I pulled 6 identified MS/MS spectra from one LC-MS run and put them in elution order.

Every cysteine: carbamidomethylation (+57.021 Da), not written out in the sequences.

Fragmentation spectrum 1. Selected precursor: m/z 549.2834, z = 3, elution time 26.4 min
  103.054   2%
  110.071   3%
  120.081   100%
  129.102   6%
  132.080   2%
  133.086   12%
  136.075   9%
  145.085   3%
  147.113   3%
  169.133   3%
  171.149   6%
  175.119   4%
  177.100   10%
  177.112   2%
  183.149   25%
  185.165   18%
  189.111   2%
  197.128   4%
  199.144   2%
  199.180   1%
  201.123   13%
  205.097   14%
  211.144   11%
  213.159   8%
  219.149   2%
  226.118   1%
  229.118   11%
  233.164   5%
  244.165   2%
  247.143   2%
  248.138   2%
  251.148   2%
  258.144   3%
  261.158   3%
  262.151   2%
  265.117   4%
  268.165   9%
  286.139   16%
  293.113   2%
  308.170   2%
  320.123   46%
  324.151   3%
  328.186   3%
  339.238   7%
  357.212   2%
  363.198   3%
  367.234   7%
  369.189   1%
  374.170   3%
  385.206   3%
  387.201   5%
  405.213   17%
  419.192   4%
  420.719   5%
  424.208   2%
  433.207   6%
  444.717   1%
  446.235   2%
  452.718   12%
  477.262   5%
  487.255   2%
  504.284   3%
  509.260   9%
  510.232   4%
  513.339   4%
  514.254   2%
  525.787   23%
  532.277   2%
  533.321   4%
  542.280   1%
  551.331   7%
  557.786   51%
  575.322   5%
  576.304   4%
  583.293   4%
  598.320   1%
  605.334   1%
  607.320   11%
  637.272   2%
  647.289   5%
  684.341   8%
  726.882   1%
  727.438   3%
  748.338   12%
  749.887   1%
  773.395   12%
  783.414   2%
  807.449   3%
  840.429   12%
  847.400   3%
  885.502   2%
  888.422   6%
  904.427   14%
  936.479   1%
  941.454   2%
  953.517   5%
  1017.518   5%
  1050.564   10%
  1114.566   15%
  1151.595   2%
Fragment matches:
- 110.07: H immonium
- 120.08: F immonium
- 169.13: VP-CO internal
- 175.12: y1
- 177.10: a2
- 183.15: PL-CO internal
- 185.17: IV-CO internal
- 197.13: VP internal
- 201.12: VT internal
- 205.10: b2
- 211.14: PL internal
- 213.16: IV internal
- 229.12: DI internal
- 258.14: GVT internal
- 262.15: y2
- 268.17: PLG internal
- 286.14: GDI internal
- 320.12: b3
- 324.15: y5++
- 328.19: DIV internal
- 363.20: y3
- 367.23: VPLG internal
- 385.21: GDIV internal
- 405.21: a4
- 420.72: y8-CH4SO++
- 424.21: y7++
- 433.21: b4
- 446.24: y4-CH4SO
- 452.72: y8++
- 477.26: y9-CH4SO++
- 504.28: a5
- 509.26: y9++
- 510.23: y4
- 525.79: y10-CH4SO++
- 532.28: b5
- 557.79: y10++
- 575.32: y11-CH4SO++
- 583.29: y5-CH4SO
- 598.32: y11-H2O++
- 607.32: y11++
- 647.29: y5
- 684.34: y6-CH4SO
- 748.34: y6
- 749.89: y14++
- 783.41: y7-CH4SO
- 840.43: y8-CH4SO
- 847.40: y7
- 904.43: y8
- 953.52: y9-CH4SO
- 1017.52: y9
- 1050.56: y10-CH4SO
- 1114.57: y10
Assignment: FGDIVPLGVTHM[+15.9949]TSR (confident, 99%)
Theoretical neutral mass: 1644.8294 Da

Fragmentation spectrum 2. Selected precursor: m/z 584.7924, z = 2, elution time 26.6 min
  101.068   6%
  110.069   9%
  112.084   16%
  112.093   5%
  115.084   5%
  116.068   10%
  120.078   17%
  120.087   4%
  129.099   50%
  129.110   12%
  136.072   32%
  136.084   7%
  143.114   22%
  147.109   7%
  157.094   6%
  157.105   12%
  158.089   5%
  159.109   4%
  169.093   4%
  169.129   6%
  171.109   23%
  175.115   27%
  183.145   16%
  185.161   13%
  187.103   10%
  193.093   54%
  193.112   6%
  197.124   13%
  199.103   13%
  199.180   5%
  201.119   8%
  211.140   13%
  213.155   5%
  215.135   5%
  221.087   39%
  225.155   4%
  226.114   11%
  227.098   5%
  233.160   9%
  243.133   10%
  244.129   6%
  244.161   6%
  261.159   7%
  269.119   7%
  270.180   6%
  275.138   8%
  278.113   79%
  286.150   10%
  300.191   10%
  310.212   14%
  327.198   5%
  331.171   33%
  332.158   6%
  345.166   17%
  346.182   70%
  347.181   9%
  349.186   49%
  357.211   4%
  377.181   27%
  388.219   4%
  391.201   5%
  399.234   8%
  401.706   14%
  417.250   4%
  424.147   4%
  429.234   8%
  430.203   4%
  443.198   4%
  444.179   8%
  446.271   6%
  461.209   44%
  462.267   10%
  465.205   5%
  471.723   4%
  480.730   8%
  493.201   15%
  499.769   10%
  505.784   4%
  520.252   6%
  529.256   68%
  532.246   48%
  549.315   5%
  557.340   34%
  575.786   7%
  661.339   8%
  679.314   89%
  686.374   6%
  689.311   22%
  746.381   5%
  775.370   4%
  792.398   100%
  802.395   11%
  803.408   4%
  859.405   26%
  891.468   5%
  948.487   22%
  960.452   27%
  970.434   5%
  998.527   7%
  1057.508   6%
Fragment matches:
- 270.18: GVI internal
- 278.11: b3
- 346.18: y3
- 349.19: a4
- 377.18: b4
- 417.25: GVIF internal
- 443.20: y4-H2O
- 444.18: y4-NH3
- 461.21: y4
- 532.25: y5
- 575.79: parent-H2O++
- 679.31: y6
- 775.37: y7-NH3
- 792.40: y7
- 891.47: y8
- 948.49: y9
Assignment: GYGVIFAN[+0.9840]GNR (confident, 98%)
Theoretical neutral mass: 1167.5673 Da
From protein: Cytochrome P450 2B6 (CYP2B6, P20813)
Residues: 110-120

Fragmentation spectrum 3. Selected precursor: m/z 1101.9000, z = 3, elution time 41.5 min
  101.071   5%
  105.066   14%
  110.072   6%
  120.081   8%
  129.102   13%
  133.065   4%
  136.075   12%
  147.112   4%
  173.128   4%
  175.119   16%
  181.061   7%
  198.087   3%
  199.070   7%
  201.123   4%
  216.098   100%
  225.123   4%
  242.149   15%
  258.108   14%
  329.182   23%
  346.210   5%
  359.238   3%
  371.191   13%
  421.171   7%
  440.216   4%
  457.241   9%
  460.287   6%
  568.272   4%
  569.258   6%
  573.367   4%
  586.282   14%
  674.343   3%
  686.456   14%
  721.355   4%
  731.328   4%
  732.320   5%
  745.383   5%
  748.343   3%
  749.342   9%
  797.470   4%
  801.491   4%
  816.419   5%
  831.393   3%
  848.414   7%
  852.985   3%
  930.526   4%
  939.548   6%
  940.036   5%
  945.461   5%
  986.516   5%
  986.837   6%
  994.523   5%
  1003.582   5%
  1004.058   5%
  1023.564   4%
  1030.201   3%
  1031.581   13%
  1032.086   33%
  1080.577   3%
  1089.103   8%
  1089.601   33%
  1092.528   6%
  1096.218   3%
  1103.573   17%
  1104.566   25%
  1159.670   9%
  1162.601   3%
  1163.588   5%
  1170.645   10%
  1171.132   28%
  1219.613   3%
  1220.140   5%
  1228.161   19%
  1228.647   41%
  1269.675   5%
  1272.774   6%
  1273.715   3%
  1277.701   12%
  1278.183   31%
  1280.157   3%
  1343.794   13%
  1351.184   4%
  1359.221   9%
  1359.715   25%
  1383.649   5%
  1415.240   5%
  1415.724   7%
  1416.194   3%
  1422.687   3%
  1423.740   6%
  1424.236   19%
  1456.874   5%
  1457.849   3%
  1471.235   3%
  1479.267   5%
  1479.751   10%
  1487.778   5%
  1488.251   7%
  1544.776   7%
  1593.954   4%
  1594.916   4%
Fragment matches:
- 101.07: Q immonium
- 110.07: H immonium
- 136.08: Y immonium
- 175.12: y1
- 198.09: b2-H2O
- 199.07: b2-NH3
- 216.10: b2
- 242.15: QI internal
- 258.11: QE internal
- 329.18: b3
- 359.24: y3
- 371.19: IQE internal
- 421.17: QEY internal
- 440.22: b4-NH3
- 457.24: b4
- 460.29: y4
- 568.27: b5-H2O
- 569.26: b5-NH3
- 573.37: y5
- 586.28: b5
- 686.46: y6
- 721.36: a6
- 731.33: b6-H2O
- 732.32: b6-NH3
- 749.34: b6
- 797.47: y14++
- 801.49: y7
- 831.39: b7-NH3
- 848.41: b7
- 852.99: y15-NH3++
- 930.53: y8
- 939.55: y17++
- 1003.58: y19++
- 1023.56: y20-NH3++
- 1030.20: y28+++
- 1031.58: y9
- 1032.09: y20++
- 1080.58: y21-H2O++
- 1089.60: y21++
- 1096.22: parent-NH3+++
- 1159.67: y10
- 1162.60: y22-NH3++
- 1171.13: y22++
- 1220.14: y23-NH3++
- 1228.65: y23++
- 1269.68: y24-NH3++
- 1272.77: y11
- 1278.18: y24++
- 1343.79: y12
- 1351.18: y25-NH3++
- 1359.72: y25++
- 1415.24: y26-H2O++
- 1415.72: y26-NH3++
- 1422.69: b26++
- 1424.24: y26++
- 1456.87: y13
- 1479.27: y27-H2O++
- 1479.75: y27-NH3++
- 1488.25: y27++
- 1544.78: y28++
- 1593.95: y14
Assignment: SQIQEYVDYN[+0.9840]GGAGVQHIALKTEDIITAIR (confident, 98%)
Theoretical neutral mass: 3302.6783 Da
From protein: 4-hydroxyphenylpyruvate dioxygenase (HPD, P32754)
Residues: 250-279

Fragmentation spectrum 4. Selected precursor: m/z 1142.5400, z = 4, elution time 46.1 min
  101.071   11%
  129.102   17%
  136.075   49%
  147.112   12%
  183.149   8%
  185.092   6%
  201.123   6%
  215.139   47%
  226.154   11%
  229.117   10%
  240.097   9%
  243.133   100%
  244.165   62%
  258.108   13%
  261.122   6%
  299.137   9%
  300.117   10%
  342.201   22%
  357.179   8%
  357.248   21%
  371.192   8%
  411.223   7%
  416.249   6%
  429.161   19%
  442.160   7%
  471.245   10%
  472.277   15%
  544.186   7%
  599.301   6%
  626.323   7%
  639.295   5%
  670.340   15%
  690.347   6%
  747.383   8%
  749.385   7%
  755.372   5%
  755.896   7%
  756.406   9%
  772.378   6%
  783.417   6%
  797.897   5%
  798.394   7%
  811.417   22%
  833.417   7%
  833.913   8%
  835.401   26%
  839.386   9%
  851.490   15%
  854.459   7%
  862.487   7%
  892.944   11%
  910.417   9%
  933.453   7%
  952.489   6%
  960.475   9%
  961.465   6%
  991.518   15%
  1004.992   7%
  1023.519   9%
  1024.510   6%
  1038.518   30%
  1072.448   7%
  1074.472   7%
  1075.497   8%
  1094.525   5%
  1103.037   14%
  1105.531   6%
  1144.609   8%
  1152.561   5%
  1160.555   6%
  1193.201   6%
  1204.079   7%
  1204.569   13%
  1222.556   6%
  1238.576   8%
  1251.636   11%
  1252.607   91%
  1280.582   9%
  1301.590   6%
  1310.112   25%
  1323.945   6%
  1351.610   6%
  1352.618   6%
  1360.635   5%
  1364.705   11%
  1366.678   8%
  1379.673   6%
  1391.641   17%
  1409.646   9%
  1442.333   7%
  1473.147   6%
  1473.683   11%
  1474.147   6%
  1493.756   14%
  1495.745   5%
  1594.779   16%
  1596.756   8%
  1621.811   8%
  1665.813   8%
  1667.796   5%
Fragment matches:
- 101.07: Q immonium
- 129.10: y1-H2O
- 136.08: Y immonium
- 147.11: y1
- 185.09: PS internal
- 201.12: EV-CO internal
- 215.14: a2
- 226.15: y2-H2O
- 229.12: EV internal
- 240.10: EQ-H2O internal
- 243.13: b2
- 244.17: y2
- 258.11: EQ internal
- 261.12: PY internal
- 300.12: DPS internal
- 342.20: b3
- 357.18: VEQ internal
- 357.25: y3
- 371.19: LEQ internal
- 411.22: EPIA internal
- 429.16: PSDE internal
- 442.16: YYD internal
- 471.25: b4
- 472.28: y4
- 599.30: b5
- 626.32: b11++
- 639.30: PSDEPI internal
- 670.34: b6
- 747.38: b13++
- 783.42: b7
- 797.90: y13++
- 798.39: y13++ 13C
- 811.42: b14++
- 833.42: y14++
- 833.91: y14++ 13C
- 835.40: y22+++
- 854.46: b8
- 892.94: b15++
- 933.45: y16++
- 960.48: y8
- 991.52: b9
- 1038.52: y18++
- 1075.50: y9
- 1094.53: y19-NH3++
- 1103.04: y19++
- 1160.56: y20++
- 1204.08: y21++
- 1222.56: y10
- 1251.64: b11
- 1252.61: y22++
- 1301.59: y23-NH3++
- 1310.11: y23++
- 1364.71: b12
- 1391.64: y24++
- 1493.76: b13
- 1594.78: y13
- 1621.81: b14
- 1665.81: y14
Assignment: IEVEQALAHPYLEQYYDPSDEPIAEAPFKFDMELDDLPK at M+1 (fairly confident, 85%); else none of these (doubtful, 15%)
Theoretical neutral mass: 4565.1512 Da
From protein: Mitogen-activated protein kinase 1 (MAPK1, P28482)
Residues: 302-340

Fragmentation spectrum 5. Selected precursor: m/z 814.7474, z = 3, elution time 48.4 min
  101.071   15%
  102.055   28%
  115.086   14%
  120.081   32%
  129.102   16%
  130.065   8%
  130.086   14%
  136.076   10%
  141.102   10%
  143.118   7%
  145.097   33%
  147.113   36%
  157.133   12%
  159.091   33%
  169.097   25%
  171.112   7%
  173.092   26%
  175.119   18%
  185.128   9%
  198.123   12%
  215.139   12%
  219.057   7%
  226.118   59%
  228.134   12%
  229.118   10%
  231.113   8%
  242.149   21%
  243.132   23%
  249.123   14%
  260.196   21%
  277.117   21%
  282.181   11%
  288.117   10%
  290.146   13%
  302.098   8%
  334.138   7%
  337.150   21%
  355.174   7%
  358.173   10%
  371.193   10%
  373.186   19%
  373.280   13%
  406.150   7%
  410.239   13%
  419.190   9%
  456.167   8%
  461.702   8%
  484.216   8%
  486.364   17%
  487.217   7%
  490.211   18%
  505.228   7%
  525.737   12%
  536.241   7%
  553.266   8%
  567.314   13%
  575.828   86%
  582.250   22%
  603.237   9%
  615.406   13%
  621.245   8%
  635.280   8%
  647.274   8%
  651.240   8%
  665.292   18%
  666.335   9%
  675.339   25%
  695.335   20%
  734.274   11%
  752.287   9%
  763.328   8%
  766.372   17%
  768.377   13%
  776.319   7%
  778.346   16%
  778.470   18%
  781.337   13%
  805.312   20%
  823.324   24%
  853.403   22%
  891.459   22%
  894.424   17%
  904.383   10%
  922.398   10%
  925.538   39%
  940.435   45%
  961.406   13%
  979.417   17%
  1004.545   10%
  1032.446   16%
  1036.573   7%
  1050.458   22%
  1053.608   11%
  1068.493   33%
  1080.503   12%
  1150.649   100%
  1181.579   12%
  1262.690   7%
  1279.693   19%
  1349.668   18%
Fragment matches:
- 101.07: Q immonium
- 102.06: E immonium
- 120.08: F immonium
- 129.10: y1-H2O
- 130.09: y1-NH3
- 136.08: Y immonium
- 143.12: AV-CO internal
- 145.10: a2
- 147.11: y1
- 157.13: AI-CO internal
- 171.11: AV internal
- 173.09: b2
- 185.13: AI internal
- 198.12: PQ-CO internal
- 215.14: IE-CO internal
- 226.12: PQ internal
- 228.13: AVG internal
- 242.15: GAI internal
- 243.13: IE internal
- 249.12: EF-CO internal
- 260.20: y2
- 277.12: EF internal
- 288.12: b3
- 302.10: DGE internal
- 334.14: GEF internal
- 371.19: GAIE internal
- 373.19: PQF internal
- 373.28: y3
- 456.17: b5-H2O
- 486.36: y4
- 553.27: FYEL internal
- 567.31: y9-NH3++
- 575.83: y9++
- 603.24: b6-H2O
- 615.41: y5
- 621.25: b6
- 665.29: PQFYE internal
- 734.27: b7-H2O
- 752.29: b7
- 778.47: y6
- 805.31: b8-H2O
- 823.32: b8
- 904.38: b9-H2O
- 922.40: b9
- 925.54: y7
- 961.41: b10-H2O
- 979.42: b10
- 1032.45: b11-H2O
- 1036.57: y8-NH3
- 1050.46: b11
- 1150.65: y9
- 1279.69: y10
Assignment: TADGEFMAVGAIEPQFYELLIK (confident, 99%)
Theoretical neutral mass: 2441.2188 Da
From protein: Alpha-methylacyl-CoA racemase (AMACR, Q9UHK6)
Residues: 225-246

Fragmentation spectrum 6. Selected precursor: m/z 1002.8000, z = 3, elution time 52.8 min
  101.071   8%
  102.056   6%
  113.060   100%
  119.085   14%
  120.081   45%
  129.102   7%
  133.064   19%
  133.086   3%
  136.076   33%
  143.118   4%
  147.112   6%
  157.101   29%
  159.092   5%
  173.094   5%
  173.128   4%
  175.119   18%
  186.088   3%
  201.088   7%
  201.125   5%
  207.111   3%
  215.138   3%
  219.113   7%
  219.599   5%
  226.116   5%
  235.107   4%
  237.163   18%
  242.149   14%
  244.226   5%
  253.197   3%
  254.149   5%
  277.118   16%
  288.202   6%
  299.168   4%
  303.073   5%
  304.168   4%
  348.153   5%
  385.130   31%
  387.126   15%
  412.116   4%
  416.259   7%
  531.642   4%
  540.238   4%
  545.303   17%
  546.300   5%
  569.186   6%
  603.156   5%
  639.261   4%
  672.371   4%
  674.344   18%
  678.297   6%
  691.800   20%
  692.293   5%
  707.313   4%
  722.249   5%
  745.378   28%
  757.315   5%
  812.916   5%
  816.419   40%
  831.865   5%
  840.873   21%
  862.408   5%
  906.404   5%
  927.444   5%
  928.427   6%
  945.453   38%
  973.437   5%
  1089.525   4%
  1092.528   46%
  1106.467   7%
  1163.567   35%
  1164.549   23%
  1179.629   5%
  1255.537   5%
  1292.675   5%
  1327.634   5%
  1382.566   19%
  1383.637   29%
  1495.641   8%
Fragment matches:
- 101.07: Q immonium
- 102.06: a1
- 120.08: F immonium
- 136.08: Y immonium
- 173.09: a2
- 175.12: y1
- 186.09: QG internal
- 201.09: b2
- 207.11: YA-CO internal
- 219.11: AF internal
- 235.11: YA internal
- 242.15: LQ internal
- 277.12: FE internal
- 288.20: y2
- 299.17: LQG internal
- 348.15: b3
- 416.26: y3
- 545.30: y4
- 674.34: y5
- 691.80: b12++
- 745.38: y6
- 816.42: y7
- 831.87: b15-H2O++
- 840.87: b15++
- 862.41: b8
- 927.44: y8-H2O
- 928.43: y8-NH3
- 945.45: y8
- 973.44: b9-H2O
- 1092.53: y9
- 1106.47: b10
- 1163.57: y10
- 1382.57: b12
- 1383.64: y12
- 1495.64: b13
Assignment: EAFEAASREDFELQGYAFEAAEEQLR (confident, 99%)
Theoretical neutral mass: 3005.3679 Da
From protein: Beta-ureidopropionase (UPB1, Q9UBR1)
Residues: 42-67

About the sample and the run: Source species: Homo sapiens. The enzyme used for digestion was trypsin. The fragments were produced by HCD.